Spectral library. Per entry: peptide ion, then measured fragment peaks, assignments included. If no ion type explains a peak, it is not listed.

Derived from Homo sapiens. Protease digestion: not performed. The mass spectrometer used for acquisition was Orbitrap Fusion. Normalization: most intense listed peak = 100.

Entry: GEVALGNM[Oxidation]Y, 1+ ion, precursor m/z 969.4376
MZ 159.08 INT 7.7 (a2+)
MZ 187.07 INT 34.7 (b2+)
MZ 242.15 INT 9.5 (internal ALG)
MZ 258.14 INT 12.9 (a3+)
MZ 265.12 INT 29.7 (y2-CH4SO+)
MZ 285.16 INT 23.7 (internal LGN)
MZ 286.14 INT 100.0 (b3+)
MZ 300.16 INT 9.5 (internal EVA)
MZ 311.11 INT 11.3 (y2-H2O+)
MZ 319.11 INT 42.5 (internal GNM[Oxidation])
MZ 329.12 INT 81.6 (y2+)
MZ 329.18 INT 16.9 (a4+)
MZ 357.18 INT 53.7 (b4+)
MZ 379.16 INT 6.7 (y3-CH4SO+)
MZ 432.19 INT 24.5 (internal LGNM[Oxidation])
MZ 436.18 INT 16.4 (y4-CH4SO+)
MZ 442.27 INT 9.5 (a5+)
MZ 443.16 INT 19.6 (y3+)
MZ 470.26 INT 7.0 (b5+)
MZ 482.17 INT 6.8 (y4-H2O+)
MZ 483.16 INT 13.5 (y4-NH3+)
MZ 500.18 INT 8.4 (y4+)
MZ 549.27 INT 12.9 (y5-CH4SO+)
MZ 596.24 INT 12.6 (y5-NH3+)
MZ 613.27 INT 18.6 (y5+)
MZ 620.31 INT 7.0 (y6-CH4SO+)
MZ 624.30 INT 8.2 (b7-NH3+)
MZ 724.36 INT 6.7 (b8-CH4SO+)
Certainty: confident

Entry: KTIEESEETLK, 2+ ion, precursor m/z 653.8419
MZ 101.11 INT 3.7 (a1+)
MZ 102.05 INT 4.9 (Imm-E)
MZ 129.10 INT 92.8 (y1-H2O+)
MZ 130.09 INT 9.7 (y1-NH3+)
MZ 147.11 INT 20.5 (y1+)
MZ 230.15 INT 6.9 (b2+)
MZ 260.20 INT 12.1 (y2+)
MZ 361.24 INT 12.5 (y3+)
MZ 490.29 INT 12.9 (y4+)
MZ 645.33 INT 2.8 (precursor-NH3++)
MZ 706.36 INT 28.9 (y6+)
MZ 817.40 INT 17.3 (b7+)
MZ 835.40 INT 45.0 (y7+)
MZ 946.44 INT 59.9 (b8+)
MZ 964.45 INT 85.6 (y8+)
MZ 1029.47 INT 17.1 (b9-H2O+)
MZ 1077.53 INT 100.0 (y9+)
MZ 1178.58 INT 97.8 (y10+)
Certainty: confident

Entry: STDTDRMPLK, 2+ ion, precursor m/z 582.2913
MZ 129.10 INT 28.0 (y1-H2O+)
MZ 130.09 INT 18.6 (y1-NH3+)
MZ 147.11 INT 27.0 (y1+)
MZ 161.09 INT 15.1 (a2+)
MZ 171.08 INT 10.0 (b2-H2O+)
MZ 189.09 INT 12.0 (b2+)
MZ 260.20 INT 3.1 (y2+)
MZ 338.65 INT 3.2 (b6++)
MZ 357.25 INT 10.9 (y3+)
MZ 443.69 INT 3.3 (b8-H2O++)
MZ 488.21 INT 4.2 (internal DTDR)
MZ 488.25 INT 6.7 (y8++)
MZ 498.29 INT 4.7 (internal RMPL)
MZ 538.77 INT 6.8 (y9++)
MZ 644.39 INT 17.0 (y5+)
MZ 676.29 INT 25.9 (b6+)
MZ 759.42 INT 14.7 (y6+)
MZ 779.33 INT 26.0 (a7+)
MZ 807.33 INT 61.3 (b7+)
MZ 842.46 INT 5.7 (y7-H2O+)
MZ 860.47 INT 47.1 (y7+)
MZ 975.49 INT 100.0 (y8+)
MZ 989.47 INT 69.6 (a9+)
MZ 1017.47 INT 34.1 (b9+)
Certainty: confident

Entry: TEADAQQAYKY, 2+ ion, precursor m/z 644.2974
MZ 101.07 INT 8.5 (Imm-Q)
MZ 102.05 INT 7.0 (Imm-E)
MZ 136.08 INT 12.5 (Imm-Y)
MZ 182.08 INT 3.2 (y1+)
MZ 200.10 INT 11.3 (internal AQ)
MZ 203.10 INT 100.0 (a2+)
MZ 213.09 INT 5.3 (b2-H2O+)
MZ 231.10 INT 65.5 (b2+)
MZ 257.13 INT 4.0 (internal QQ)
MZ 258.11 INT 5.7 (internal ADA)
MZ 292.17 INT 17.5 (y2-H2O+)
MZ 302.14 INT 6.1 (b3+)
MZ 310.18 INT 31.5 (y2+)
MZ 328.16 INT 9.2 (internal AQQ)
MZ 363.17 INT 3.7 (internal QAY)
MZ 386.17 INT 9.8 (internal ADAQ)
MZ 399.20 INT 6.6 (internal AQQA)
MZ 417.16 INT 6.8 (b4+)
MZ 443.19 INT 3.8 (internal DAQQ)
MZ 470.19 INT 5.7 (b5-H2O+)
MZ 473.24 INT 12.6 (y3+)
MZ 544.28 INT 11.3 (y4+)
MZ 585.26 INT 8.9 (y10-NH3++)
MZ 655.31 INT 13.2 (y5-NH3+)
MZ 672.34 INT 8.2 (y5+)
MZ 800.39 INT 4.4 (y6+)
MZ 871.43 INT 16.9 (y7+)
MZ 986.46 INT 23.2 (y8+)
MZ 1057.50 INT 61.2 (y9+)
Certainty: confident

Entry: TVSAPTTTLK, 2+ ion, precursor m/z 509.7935
MZ 147.11 INT 3.1 (y1+)
MZ 159.08 INT 1.4 (internal SA)
MZ 171.11 INT 1.9 (internal PT-CO)
MZ 173.13 INT 100.0 (a2+)
MZ 181.10 INT 1.6 (internal PT-H2O)
MZ 199.11 INT 3.1 (internal PT)
MZ 201.12 INT 16.4 (b2+)
MZ 260.20 INT 2.3 (y2+)
MZ 270.15 INT 6.1 (b3-H2O+)
MZ 282.15 INT 6.3 (internal PTT-H2O)
MZ 288.16 INT 3.2 (b3+)
MZ 300.16 INT 2.7 (internal PTT)
MZ 330.70 INT 3.9 (y6++)
MZ 357.18 INT 2.5 (internal SAPT)
MZ 361.24 INT 7.9 (y3+)
MZ 401.20 INT 5.7 (internal PTTT)
MZ 444.28 INT 1.2 (y4-H2O+)
MZ 462.29 INT 8.1 (y4+)
MZ 514.29 INT 3.1 (internal PTTTL)
MZ 545.33 INT 1.3 (y5-H2O+)
MZ 563.34 INT 4.2 (y5+)
MZ 642.38 INT 5.2 (y6-H2O+)
MZ 660.39 INT 54.7 (y6+)
MZ 731.43 INT 8.7 (y7+)
MZ 800.45 INT 6.8 (y8-H2O+)
MZ 818.46 INT 89.1 (y8+)
MZ 917.53 INT 1.5 (y9+)
Certainty: confident